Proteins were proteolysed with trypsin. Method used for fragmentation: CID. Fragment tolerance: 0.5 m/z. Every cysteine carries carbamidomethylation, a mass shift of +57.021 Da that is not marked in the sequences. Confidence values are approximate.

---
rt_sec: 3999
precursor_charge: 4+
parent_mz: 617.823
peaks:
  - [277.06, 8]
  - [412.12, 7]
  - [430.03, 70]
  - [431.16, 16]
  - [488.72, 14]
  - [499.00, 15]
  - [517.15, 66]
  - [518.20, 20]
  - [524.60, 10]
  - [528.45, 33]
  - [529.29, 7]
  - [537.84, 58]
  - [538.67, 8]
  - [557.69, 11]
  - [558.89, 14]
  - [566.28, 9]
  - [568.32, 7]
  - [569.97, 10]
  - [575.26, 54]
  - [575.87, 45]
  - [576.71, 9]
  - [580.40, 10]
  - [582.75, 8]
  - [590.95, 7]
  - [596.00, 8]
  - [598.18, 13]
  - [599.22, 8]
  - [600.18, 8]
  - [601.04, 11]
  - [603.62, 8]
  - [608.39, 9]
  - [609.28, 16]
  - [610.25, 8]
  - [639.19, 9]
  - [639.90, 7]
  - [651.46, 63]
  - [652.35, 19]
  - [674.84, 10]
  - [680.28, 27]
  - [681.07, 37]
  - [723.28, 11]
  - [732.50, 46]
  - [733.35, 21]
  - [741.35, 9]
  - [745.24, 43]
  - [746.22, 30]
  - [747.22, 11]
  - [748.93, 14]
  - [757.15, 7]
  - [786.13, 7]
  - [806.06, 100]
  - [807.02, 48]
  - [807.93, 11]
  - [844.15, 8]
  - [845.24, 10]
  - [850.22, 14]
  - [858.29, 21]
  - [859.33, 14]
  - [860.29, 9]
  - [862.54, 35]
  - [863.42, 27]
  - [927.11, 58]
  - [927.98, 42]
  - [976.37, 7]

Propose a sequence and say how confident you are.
{"MHLIDISNKPQWFLEVSPEGK": "very strong"}

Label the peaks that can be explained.
y4-H2O+ at 412.12, y4+ at 430.03, y4+ isotope at 431.16, b12+++ at 488.72, y5+ at 517.15, y5+ isotope at 518.20, b13+++ at 537.84, b10-H2O++ at 566.28, b10++ at 575.26, y15+++ at 582.75, y6-H2O+ at 598.18, b11++ at 639.19, b16+++ or y11-H2O++ at 651.46, b6+ at 723.28, b12++ at 732.50, y7+ at 745.24, b13++ at 806.06, y8+ at 858.29, y8+ isotope at 859.33, b14++ at 862.54, b15++ at 927.11, b16++ at 976.37

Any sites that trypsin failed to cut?
No, none.

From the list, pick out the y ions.
y4, y5, y7, y8 and y15.